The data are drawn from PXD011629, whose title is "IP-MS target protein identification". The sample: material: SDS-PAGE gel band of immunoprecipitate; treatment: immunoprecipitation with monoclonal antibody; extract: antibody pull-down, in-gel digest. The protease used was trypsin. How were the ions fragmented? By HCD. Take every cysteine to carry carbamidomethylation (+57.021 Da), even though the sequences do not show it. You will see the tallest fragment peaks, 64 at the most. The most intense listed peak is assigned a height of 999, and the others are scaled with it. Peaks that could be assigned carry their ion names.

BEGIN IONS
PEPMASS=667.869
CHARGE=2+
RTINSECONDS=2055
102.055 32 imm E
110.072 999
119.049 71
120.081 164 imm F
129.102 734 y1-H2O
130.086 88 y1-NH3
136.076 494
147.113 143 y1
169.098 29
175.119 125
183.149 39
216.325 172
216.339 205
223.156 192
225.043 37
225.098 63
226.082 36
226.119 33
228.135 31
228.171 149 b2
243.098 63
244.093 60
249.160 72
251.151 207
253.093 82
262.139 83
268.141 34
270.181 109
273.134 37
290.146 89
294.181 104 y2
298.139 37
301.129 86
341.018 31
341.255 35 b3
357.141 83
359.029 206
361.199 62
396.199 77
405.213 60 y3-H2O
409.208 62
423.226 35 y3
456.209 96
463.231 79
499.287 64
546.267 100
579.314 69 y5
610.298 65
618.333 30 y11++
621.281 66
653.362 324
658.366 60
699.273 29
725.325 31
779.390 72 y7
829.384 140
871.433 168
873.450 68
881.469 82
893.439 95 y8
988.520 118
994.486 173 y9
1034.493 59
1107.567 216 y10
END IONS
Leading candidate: VKLTNAEGVEFK - very high, 99%
Modifications: none | Molecular formula: C60H99N15O19 | Calculated monoisotopic mass: 1333.7242 Da | Cleavages seen: 9 of 11 | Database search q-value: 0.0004 | Observed mass: 1333.723 Da | Residues whose order the peaks leave open: A6-E7, G8-V9
Likely interfering peptide: HLQTYGEHYPLDHFDK/3 at m/z 667.31, with b2 251.151, y2 262.139, y3 409.208, y4 546.267, b7 829.384, y7 871.433, y8 1034.493